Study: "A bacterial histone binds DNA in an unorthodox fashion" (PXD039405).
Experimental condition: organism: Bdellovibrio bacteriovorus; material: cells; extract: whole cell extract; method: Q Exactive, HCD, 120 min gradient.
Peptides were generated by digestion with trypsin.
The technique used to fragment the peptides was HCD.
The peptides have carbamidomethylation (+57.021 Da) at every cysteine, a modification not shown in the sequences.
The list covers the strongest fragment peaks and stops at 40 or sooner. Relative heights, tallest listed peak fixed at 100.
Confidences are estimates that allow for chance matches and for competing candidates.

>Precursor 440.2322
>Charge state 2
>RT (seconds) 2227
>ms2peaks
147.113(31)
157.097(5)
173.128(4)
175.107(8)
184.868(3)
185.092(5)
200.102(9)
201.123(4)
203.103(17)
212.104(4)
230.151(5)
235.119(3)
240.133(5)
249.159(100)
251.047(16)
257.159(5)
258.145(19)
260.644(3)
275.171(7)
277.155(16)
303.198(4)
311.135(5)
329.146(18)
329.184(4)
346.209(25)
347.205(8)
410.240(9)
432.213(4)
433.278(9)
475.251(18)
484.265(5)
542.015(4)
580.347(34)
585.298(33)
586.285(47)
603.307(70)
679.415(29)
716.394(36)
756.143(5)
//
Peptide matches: {"YLQEAQK": 0.99}
Modified residues: none
Chemical formula: C39H62N10O13
Mass error: +0.1 ppm
Intensity explained: 70%
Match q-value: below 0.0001
Protein: D-glycero-beta-D-manno-heptose 1-phosphate adenylyltransferase (B9G79_03045, A0A1Z3N568)
Taxon: Bdellovibrio bacteriovorus
Residues the ladder does not order: none
Fragment assignments: 147.113 (y1); 275.171 (y2); 346.209 (y3); 475.251 (y4); 603.307 (y5); 716.394 (y6); 277.155 (b2); 257.159 (y2-18); 258.145 (y2-17); 329.184 (y3-17); 585.298 (y5-18); 586.285 (y5-17); 249.159 (a2); 200.102 (internal-AQ); 311.135 (internal-QEA-18); 329.146 (internal-QEA)